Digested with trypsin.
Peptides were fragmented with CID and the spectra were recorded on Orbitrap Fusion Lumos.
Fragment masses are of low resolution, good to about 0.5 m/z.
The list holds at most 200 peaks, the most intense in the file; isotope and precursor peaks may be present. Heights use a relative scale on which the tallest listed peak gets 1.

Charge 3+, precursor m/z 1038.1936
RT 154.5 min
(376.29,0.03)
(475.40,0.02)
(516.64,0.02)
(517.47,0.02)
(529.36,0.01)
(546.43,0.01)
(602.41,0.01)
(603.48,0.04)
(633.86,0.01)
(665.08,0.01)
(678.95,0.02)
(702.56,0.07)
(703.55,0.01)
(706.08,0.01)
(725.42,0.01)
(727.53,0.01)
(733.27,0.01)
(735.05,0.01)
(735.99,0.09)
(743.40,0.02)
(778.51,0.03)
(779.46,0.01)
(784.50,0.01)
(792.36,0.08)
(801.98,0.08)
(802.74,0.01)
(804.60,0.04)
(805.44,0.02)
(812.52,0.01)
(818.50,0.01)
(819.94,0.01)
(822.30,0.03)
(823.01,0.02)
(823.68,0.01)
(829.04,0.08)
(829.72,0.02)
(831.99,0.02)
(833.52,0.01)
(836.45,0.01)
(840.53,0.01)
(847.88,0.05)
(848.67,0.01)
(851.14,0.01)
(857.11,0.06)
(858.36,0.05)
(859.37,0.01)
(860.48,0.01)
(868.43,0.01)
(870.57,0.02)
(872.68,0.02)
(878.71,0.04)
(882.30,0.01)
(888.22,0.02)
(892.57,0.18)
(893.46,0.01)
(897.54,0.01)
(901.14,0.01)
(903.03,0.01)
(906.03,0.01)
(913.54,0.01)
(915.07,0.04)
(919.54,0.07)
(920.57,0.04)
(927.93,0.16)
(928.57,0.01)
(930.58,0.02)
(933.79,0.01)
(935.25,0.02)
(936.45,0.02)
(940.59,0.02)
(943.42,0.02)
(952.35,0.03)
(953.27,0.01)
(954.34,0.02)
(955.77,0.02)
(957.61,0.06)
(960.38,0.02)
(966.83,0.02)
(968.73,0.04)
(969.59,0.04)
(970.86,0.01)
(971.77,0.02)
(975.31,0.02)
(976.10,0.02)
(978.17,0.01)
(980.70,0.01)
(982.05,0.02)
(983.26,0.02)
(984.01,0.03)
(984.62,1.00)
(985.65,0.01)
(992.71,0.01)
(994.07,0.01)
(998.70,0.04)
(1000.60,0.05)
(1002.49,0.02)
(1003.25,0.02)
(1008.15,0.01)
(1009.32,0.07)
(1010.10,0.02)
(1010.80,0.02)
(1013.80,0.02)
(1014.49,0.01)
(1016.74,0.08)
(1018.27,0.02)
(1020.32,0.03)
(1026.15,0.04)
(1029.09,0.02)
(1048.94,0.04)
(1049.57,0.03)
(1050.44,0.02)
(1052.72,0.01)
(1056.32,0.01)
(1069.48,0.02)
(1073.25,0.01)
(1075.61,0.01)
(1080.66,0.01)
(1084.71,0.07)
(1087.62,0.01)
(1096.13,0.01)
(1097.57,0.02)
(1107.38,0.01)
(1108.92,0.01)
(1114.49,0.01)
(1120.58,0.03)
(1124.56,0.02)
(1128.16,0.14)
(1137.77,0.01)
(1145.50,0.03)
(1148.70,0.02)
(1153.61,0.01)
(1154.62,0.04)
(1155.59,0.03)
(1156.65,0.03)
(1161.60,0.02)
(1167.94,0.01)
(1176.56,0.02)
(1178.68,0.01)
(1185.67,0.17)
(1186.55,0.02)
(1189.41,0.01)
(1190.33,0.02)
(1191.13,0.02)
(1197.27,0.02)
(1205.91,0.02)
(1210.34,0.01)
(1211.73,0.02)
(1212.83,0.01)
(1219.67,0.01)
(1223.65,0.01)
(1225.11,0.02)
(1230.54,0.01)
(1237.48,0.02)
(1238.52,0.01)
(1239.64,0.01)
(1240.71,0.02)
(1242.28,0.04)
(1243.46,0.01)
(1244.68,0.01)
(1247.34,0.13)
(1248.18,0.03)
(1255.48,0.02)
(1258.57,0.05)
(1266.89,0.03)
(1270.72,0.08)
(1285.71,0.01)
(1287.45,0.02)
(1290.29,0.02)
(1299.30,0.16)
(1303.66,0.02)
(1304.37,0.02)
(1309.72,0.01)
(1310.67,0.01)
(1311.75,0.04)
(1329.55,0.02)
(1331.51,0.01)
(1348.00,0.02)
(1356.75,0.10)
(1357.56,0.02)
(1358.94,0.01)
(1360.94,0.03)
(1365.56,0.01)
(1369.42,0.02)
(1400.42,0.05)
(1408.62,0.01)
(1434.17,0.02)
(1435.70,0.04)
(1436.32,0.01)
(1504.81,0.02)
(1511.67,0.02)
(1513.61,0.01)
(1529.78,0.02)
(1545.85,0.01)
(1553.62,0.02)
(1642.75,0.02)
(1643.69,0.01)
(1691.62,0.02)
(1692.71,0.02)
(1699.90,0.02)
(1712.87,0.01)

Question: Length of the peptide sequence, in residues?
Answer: 29 residues long.

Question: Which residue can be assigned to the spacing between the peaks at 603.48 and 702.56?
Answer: The gap equals 99.08 and corresponds to valine (V), which has a residue mass of 99.07.

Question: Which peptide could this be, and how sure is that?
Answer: LEASDGGLDSAELAAELGM(+15.99)EHQAVVGAVK(+229.16) (prob. 99%)

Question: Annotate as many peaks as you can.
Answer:
376.29 → y1+
603.48 → y4+
702.56 → y5+
703.55 → y5+ isotope
735.99 → y12++
857.11 → y14++
858.36 → b9+
859.37 → b9+ isotope
872.68 → y7+
892.57 → y15++
927.93 → y16++
984.62 → y17++
1000.60 → y8+
1016.74 → b11+
1084.71 → y19++
1128.16 → y20++
1145.50 → b12+
1185.67 → y21++
1242.28 → y22++
1258.57 → b13+
1266.89 → y10+
1270.72 → y23++
1299.30 → y24++
1329.55 → b14+
1356.75 → y25++
1435.70 → y27++
1529.78 → b16+

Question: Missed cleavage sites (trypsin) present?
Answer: No missed cleavages.

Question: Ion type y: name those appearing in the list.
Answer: y1, y4, y5, y7, y8, y10, y12, y14, y15, y16, y17, y19, y20, y21, y22, y23, y24, y25 and y27.